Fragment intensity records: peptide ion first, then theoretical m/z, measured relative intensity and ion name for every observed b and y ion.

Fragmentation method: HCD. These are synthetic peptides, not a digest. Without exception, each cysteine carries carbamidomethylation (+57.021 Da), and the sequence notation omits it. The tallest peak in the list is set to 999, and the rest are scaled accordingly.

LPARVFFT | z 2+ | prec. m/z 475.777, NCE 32
120.066:340 [y1]
211.144:50 [b2]
267.134:140 [y2]
342.713:30 [b6++]
419.235:340 [y7++]
438.282:60 [b4]
537.351:80 [b5]
669.372:70 [y5]
684.419:330 [b6]
740.409:480 [y6]
831.488:140 [b7]
837.462:999 [y7]

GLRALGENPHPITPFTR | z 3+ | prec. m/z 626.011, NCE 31
175.119:44 [y1]
406.225:88 [b8++]
416.240:88 [y7++]
454.751:44 [b9++]
484.769:29 [y8++]
520.288:73 [y4]
523.281:206 [b10++]
533.296:29 [y9++]
571.807:15 [b11++]
621.336:103 [y5]
628.349:29 [b12++]
678.873:29 [b13++]
683.349:15 [y12++]
697.399:88 [b7]
734.420:59 [y6]
775.410:15 [y14++]
811.442:514 [b8]
831.472:999 [y7]
908.495:29 [b9]
968.531:29 [y8]
1045.554:103 [b10]

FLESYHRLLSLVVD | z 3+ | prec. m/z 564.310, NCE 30
134.045:549 [y1]
233.113:559 [y2]
261.160:120 [b2]
390.202:30 [b3]
467.233:110 [b7++]
523.775:140 [b8++]
580.317:340 [b9++]
623.833:999 [b10++]
680.375:909 [b11++]
729.909:579 [b12++]
779.443:40 [b13++]
1246.658:40 [b10]
1359.742:70 [b11]

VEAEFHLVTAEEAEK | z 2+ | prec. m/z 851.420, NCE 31
147.113:480 [y1]
229.118:639 [b2]
276.155:250 [y2]
300.155:300 [b3]
347.193:420 [y3]
429.198:330 [b4]
476.235:220 [y4]
563.791:320 [y10++]
605.278:220 [y5]
637.325:370 [y11++]
676.315:200 [y6]
701.846:140 [y12++]
713.325:649 [b6]
737.365:450 [y13++]
777.362:619 [y7]
778.367:340 [b14++]
801.886:190 [y14++]
826.409:490 [b7]
876.431:999 [y8]
925.478:380 [b8]
989.515:779 [y9]
1026.526:170 [b9]
1126.574:759 [y10]
1226.605:140 [b11]
1355.648:190 [b12]
1555.728:150 [b14]